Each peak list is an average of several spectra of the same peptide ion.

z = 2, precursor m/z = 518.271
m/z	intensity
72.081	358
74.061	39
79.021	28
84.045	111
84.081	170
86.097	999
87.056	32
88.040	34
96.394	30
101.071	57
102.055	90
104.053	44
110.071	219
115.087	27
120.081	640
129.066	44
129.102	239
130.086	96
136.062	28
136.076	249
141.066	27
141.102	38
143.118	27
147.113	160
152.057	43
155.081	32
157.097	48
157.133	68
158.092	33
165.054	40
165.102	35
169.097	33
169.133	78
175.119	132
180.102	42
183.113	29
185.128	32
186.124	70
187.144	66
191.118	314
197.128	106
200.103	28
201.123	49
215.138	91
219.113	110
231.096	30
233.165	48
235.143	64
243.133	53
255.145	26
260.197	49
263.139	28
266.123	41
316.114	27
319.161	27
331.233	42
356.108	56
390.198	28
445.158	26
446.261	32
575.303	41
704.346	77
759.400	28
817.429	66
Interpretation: AFIEEN[+0.9840]ALK, 0.99
Modifications: deamidation on N6
Theoretical neutral mass: 1034.5284 Da
Explained intensity: 59%
Cleavages seen: 7 of 8
Taxon: Escherichia coli
Order not shown by the fragments: A1-F2
Ion assignments: immonium E-H2O (84.05); immonium K-NH3 (84.08); immonium L/I (86.10); immonium E (102.06); immonium F (120.08); y1-H2O (129.10); y1-NH3 (130.09); y1 (147.11); int AL-CO (157.13); int AL (185.13); a2 (191.12); int IE-CO (215.14); b2 (219.11); int IE (243.13); y2 (260.20); int EN[+0.9840]A (316.11); y3 (331.23); int FIE (390.20); int EEN[+0.9840]A (445.16); y4 (446.26); y5 (575.30); y6 (704.35); y7 (817.43)

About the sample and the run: Organism: Escherichia coli. Fragmentation: HCD.